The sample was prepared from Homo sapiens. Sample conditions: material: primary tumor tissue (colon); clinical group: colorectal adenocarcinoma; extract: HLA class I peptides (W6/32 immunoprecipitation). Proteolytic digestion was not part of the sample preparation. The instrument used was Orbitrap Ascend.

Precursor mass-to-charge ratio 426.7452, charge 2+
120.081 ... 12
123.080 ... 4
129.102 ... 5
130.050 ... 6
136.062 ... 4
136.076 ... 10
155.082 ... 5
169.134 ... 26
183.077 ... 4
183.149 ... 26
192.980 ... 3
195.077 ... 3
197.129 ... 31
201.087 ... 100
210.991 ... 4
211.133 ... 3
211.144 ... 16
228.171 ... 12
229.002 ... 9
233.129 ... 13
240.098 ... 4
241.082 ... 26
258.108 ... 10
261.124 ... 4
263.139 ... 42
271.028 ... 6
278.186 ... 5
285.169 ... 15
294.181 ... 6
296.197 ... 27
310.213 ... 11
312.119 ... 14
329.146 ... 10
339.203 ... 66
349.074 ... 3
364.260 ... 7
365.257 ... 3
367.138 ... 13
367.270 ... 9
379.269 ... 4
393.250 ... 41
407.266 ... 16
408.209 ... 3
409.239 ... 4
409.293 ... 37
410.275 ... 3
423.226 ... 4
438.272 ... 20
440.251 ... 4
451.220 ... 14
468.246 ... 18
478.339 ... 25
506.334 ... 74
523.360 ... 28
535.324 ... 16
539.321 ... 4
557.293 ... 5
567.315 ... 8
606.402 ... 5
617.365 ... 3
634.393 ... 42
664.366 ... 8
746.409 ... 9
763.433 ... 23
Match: VPVPLQEA
Posterior probability: 98%
Modifications: none | Formula: C39H65N9O12 | Precursor error: +0.7 ppm | Explained intensity: 59% | Bonds covered: 6 of 7 | Organism: Homo sapiens | Neutral mass: 851.476 Da | Residues the ladder does not order: V1-P2
Fragment ions: 557.293 y5, 197.129 b2, 296.197 b3, 393.250 b4, 506.334 b5, 634.393 b6, 763.433 b7, 201.087 y2-H2O, 329.146 y3-H2O, 278.186 b3-H2O, 617.365 b6-NH3, 746.409 b7-NH3, 169.134 a2, 365.257 a4, 478.339 a5, 606.402 a6, 294.181 internal PVP, 310.213 internal VPL, 339.203 internal PLQ, 407.266 internal PVPL, 438.272 internal VPLQ, 468.246 internal PLQE, 535.324 internal PVPLQ, 664.366 internal PVPLQE